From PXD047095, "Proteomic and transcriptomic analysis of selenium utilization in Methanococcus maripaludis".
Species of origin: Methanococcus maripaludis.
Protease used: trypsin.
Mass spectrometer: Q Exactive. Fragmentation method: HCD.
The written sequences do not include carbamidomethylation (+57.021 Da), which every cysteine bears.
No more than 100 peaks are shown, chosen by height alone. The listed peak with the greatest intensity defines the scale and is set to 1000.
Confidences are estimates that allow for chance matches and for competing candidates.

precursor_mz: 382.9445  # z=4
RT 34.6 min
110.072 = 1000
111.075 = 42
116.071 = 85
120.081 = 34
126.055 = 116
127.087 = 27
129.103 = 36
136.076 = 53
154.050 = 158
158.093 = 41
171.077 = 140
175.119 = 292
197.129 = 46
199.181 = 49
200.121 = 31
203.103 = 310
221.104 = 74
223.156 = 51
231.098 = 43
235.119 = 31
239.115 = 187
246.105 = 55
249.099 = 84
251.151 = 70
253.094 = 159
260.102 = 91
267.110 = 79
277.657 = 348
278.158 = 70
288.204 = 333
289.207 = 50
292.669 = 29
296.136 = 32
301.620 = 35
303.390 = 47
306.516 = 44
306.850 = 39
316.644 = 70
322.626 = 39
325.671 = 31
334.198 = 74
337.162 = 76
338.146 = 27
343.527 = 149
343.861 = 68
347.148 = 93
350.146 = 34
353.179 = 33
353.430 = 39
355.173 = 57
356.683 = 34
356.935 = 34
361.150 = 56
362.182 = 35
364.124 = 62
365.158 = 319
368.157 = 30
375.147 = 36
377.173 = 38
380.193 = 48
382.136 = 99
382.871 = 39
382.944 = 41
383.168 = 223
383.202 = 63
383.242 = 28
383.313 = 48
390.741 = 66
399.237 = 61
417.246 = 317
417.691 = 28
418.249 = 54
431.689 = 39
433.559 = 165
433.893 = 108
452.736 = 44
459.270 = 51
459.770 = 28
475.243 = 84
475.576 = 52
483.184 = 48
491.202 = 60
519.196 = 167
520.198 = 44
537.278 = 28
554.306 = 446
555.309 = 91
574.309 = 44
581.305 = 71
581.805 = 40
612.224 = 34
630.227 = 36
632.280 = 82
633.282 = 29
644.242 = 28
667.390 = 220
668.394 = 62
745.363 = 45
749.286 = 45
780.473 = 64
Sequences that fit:
  SE[Methyl]HDEHLIHEIR: good, 85%
Modified residues: methylation on E2; Molecular formula: C65H101N21O22; Precursor mass error: +3.8 ppm; Explained intensity: 65%; Cleavages seen: 10 of 11; Measured neutral mass: 1527.749 Da; Stretches of unproven order: S1-E2
Annotated peaks: 110.072 (imm. H), 111.075 (imm. H 13C), 158.093 (y1-17), 175.119 (y1), 200.121 (y3-18(2+)), 203.103 (a2), 223.156 (internal HL-28), 231.098 (b2), 239.115 (internal EH-28), 249.099 (internal EH-18), 251.151 (internal HL), 253.094 (internal HD), 267.110 (internal EH), 277.657 (y4(2+)), 278.158 (y4(2+) 13C), 288.204 (y2), 289.207 (y2 13C), 306.516 (y7(3+)), 306.850 (y7(3+) 13C), 334.198 (y5(2+)), 350.146 (b3-18), 362.182 (internal EHL-18), 364.124 (internal HDE-18), 368.157 (b3), 375.147 (b6(2+)), 380.193 (internal EHL), 382.136 (internal HDE), 382.944 (precursor(4+)), 390.741 (y6(2+)), 399.237 (y3-18), 417.246 (y3), 418.249 (y3 13C), 431.689 (b7(2+)), 433.559 (y10(3+)), 433.893 (y10(3+) 13C), 459.270 (y7(2+)), 459.770 (y7(2+) 13C), 483.184 (b4), 519.196 (internal HDEH), 520.198 (internal HDEH 13C), 537.278 (y4-17), 554.306 (y4), 555.309 (y4 13C), 581.305 (y9(2+)), 581.805 (y9(2+) 13C), 612.224 (b5), 667.390 (y5), 668.394 (y5 13C), 749.286 (b6), 780.473 (y6)